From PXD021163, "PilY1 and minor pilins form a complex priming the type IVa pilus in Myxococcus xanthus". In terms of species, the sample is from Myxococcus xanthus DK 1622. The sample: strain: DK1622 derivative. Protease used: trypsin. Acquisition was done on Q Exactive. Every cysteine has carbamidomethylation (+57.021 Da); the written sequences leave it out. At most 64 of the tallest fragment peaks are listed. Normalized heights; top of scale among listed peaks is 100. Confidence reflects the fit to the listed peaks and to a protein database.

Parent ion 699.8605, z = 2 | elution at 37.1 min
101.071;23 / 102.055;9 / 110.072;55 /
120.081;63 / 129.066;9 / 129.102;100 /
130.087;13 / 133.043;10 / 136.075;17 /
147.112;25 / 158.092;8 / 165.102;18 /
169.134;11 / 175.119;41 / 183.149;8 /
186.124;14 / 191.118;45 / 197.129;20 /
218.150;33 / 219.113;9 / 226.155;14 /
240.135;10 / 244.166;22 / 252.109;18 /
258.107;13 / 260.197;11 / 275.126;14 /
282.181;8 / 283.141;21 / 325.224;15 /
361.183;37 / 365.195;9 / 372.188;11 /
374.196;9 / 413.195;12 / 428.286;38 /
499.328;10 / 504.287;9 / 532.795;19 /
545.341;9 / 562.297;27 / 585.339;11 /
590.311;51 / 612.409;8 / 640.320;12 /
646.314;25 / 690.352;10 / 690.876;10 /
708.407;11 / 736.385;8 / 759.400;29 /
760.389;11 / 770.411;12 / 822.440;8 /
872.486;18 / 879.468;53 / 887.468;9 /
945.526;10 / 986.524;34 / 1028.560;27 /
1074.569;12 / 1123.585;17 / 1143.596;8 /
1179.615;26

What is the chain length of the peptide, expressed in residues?
Peptide length = 12 residues.

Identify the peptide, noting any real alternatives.
  FQHNLIAVDGER - high

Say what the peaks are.
y1 175.119, y3 361.183, y6 646.314, y7 759.400, y8 872.486, y9 986.524, y10 1123.585, y10 2+ 562.297, b3 413.195, b5 640.320, y1-NH3 158.092, int HNL 365.195, immonium Q 101.071, immonium E 102.055, immonium H 110.072, immonium F 120.081